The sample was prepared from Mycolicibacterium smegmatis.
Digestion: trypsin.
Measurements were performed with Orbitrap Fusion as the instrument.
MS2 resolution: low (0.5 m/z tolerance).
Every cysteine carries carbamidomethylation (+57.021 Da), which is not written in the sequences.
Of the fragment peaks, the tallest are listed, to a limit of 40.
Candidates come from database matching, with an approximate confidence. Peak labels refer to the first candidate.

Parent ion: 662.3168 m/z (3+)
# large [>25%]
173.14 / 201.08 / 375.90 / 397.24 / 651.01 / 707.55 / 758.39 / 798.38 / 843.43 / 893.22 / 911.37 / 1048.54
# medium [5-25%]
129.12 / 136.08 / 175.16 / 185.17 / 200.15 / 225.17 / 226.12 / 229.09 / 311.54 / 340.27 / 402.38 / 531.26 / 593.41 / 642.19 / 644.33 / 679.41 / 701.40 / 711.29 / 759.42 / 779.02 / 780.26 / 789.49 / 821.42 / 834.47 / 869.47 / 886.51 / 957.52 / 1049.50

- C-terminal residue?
  Arginine, R.

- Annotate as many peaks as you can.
  175.16 -> y1 +R | 375.90 -> y3 +NS | 711.29 -> y6 +GYD | 798.38 -> y7 +S | 911.37 -> y8 +L | 1048.54 -> y9 +H | 593.41 -> y10++ +H | 779.02 -> y13++ +EEL | 843.43 -> y14++ +E | 893.22 -> y15++ +V | 201.08 -> b2 +SL | 834.47 -> y14-H2O++ | 173.14 -> a2 | 136.08 -> imm(Y) | 1049.50 -> y9 13C

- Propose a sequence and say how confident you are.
  SLVEEELHHLSGYDNSR
Confidence in the match: 0.99